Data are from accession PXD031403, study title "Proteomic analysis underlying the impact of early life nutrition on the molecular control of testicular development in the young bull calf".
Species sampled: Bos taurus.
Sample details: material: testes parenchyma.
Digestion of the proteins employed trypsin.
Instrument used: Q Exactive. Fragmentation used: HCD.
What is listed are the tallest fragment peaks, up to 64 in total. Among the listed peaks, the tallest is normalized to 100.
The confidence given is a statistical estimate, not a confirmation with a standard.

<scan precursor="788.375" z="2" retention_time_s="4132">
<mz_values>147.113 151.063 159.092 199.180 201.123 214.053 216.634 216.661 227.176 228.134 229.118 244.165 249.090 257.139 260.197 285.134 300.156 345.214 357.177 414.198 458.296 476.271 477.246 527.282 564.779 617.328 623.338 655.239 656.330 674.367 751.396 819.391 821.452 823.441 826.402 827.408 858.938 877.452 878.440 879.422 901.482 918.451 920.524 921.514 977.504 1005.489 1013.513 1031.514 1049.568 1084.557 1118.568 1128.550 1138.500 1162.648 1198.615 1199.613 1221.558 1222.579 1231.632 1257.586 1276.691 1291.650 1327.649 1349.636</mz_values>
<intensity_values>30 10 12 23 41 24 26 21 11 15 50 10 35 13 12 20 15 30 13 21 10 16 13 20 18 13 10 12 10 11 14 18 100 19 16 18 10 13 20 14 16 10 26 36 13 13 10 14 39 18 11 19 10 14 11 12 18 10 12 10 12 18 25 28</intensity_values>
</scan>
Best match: TM[Oxidation]ENYVAQFSEIK (0.99)
Elemental formula: C69H106N16O24S
Monoisotopic mass: 1574.7287 Da
Explained intensity: 19%
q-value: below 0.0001
From protein: Bridging integrator 2 (BIN2, A4FUG5)
Residues: 124-136
Organism: Bos taurus
Annotated peaks: 147.113 -> y1, 249.090 -> b2, 260.197 -> y2, 476.271 -> y4, 623.338 -> y5, 655.239 -> b5, 751.396 -> y6, 921.514 -> y8, 1084.557 -> y9, 1198.615 -> y10, 1199.613 -> y10 isotope, 1327.649 -> y11